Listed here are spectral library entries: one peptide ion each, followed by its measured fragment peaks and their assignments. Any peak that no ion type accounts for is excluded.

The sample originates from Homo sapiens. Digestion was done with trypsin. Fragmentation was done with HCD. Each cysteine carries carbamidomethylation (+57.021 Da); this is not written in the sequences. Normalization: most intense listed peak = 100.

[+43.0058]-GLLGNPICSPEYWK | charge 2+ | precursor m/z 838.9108
129.102 (12.3) "y1-H2O"; 130.086 (8.5) "y1-NH3"; 136.076 (9.9) "imm. Y"; 147.113 (15.6) "y1"; 159.092 (6.6) "imm. W"; 171.113 (5.5) "int LG"
183.149 (10.6) "int PI-CO"; 186.124 (14.0) "a2"; 199.180 (5.4) "int LL-CO"; 211.144 (6.8) "int PI"; 214.119 (100.0) "b2"; 227.176 (5.9) "int LL"
285.156 (18.4) "int LGN"; 299.207 (17.6) "a3"; 327.202 (50.9) "b3"; 333.192 (16.0) "y2"; 371.175 (7.7) "int PIC"; 384.224 (19.5) "b4"
390.165 (5.7) "int PEY"; 496.255 (10.1) "y3"; 498.269 (7.9) "b5"; 590.279 (18.1) "y9(2+)"; 684.298 (5.2) "int PICSPE"; 722.349 (27.8) "y5"
809.383 (22.4) "y6"; 969.413 (31.9) "y7"; 1082.491 (7.1) "y8"; 1179.550 (72.3) "y9"; 1293.584 (8.2) "y10"; 1350.616 (16.1) "y11"
Assignment confidence: near certain